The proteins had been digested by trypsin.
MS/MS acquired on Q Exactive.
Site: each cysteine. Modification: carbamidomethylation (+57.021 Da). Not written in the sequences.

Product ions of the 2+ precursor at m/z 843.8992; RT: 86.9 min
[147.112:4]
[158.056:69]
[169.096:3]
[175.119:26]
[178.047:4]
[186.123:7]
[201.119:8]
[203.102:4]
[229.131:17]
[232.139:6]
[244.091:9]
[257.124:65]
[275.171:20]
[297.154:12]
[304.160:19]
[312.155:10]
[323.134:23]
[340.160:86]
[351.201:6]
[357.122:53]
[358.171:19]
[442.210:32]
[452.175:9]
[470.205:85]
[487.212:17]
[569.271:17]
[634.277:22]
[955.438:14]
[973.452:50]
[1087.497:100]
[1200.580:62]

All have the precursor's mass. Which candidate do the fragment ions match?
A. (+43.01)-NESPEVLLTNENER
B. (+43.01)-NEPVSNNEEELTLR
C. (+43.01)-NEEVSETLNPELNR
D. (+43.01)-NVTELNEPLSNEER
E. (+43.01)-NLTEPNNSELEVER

(D)
Matched fragment ions of the b and y series: 3 for A, 2 for B, 2 for C, 10 for D and 3 for E.

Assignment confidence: 0.90
Marked peaks: y1 +R (175.119), y2 +E (304.160), y5 +SNE (634.277), y8 +EPL (973.452), y9 +N (1087.497), y10 +L (1200.580), b1 +(+43.01)-N (158.056), b2 +V (257.124), b3 +T (358.171), b4 +E (487.212), y8-H2O (955.438), b3-H2O (340.160), a2 (229.131), internal-NE (244.091)